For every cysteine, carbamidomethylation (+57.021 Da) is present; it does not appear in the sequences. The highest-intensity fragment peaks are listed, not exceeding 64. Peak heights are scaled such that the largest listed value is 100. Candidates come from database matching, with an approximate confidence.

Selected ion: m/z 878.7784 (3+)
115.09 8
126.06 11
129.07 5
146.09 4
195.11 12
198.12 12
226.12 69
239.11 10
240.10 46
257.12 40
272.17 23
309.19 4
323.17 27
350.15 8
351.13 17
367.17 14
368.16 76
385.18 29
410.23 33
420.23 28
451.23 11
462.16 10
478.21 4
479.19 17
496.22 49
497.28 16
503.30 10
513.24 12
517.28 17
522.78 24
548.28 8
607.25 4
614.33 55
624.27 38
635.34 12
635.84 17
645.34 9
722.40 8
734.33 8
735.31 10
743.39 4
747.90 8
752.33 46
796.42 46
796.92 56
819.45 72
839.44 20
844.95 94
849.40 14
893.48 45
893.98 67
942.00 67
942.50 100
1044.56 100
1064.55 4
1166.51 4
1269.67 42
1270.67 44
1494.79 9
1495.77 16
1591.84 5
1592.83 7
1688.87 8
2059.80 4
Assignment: (pyro)-QQQQQQPPPPPQPQPQPPQPQPR (high, 99%)
Mods: cyclisation to pyroglutamate on the N-terminus; Elemental formula: C116H176N36O35; Share of listed intensity explained: 91%; Cleavages seen: 15 of 22; Protein match: Myocyte-specific enhancer factor 2A (MEF2A, Q02078); Position in protein: 425-447; Protein's organism: Homo sapiens; Observed mass: 2633.313 Da; Stretches of unproven order: Q1-Q2, P11-Q12, P13-Q14, P15-Q16, P18-Q19, P20-Q21, P22-R23
Ion assignments:
| m/z | ion |
|---|---|
| 195.11 | internal-PP |
| 198.12 | internal-QP-CO |
| 226.12 | internal-QP |
| 240.10 | b2 |
| 257.12 | internal-QQ |
| 272.17 | y2 |
| 323.17 | internal-QPP |
| 350.15 | b3-H2O |
| 351.13 | b3-NH3 |
| 368.16 | b3 |
| 385.18 | internal-QQQ |
| 410.23 | y7++ |
| 420.23 | internal-QPPP |
| 451.23 | internal-QQPP |
| 478.21 | b4-H2O |
| 479.19 | b4-NH3 |
| 496.22 | b4 |
| 497.28 | y4 |
| 513.24 | internal-QQQQ |
| 517.28 | internal-PPPPQ |
| 522.78 | y9++ |
| 548.28 | internal-PPQPQ |
| 607.25 | b5-NH3 |
| 614.33 | internal-PPPPPQ |
| 624.27 | b5 |
| 635.34 | y11++ |
| 635.84 | y11++ 13C |
| 645.34 | internal-PPPQPQ |
| 722.40 | y6 |
| 734.33 | b6-H2O |
| 735.31 | b6-NH3 |
| 747.90 | y13++ |
| 752.33 | b6 |
| 796.42 | y14++ |
| 796.92 | y14++ 13C |
| 819.45 | y7 |
| 844.95 | y15++ |
| 893.48 | y16++ |
| 893.98 | y16++ 13C |
| 942.00 | y17++ |
| 942.50 | y17++ 13C |
| 1044.56 | y9 |
| 1269.67 | y11 |
| 1270.67 | y11 13C |
| 1494.79 | y13 |
| 1591.84 | y14 |

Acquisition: The sample is from Homo sapiens. The fragments were produced by HCD.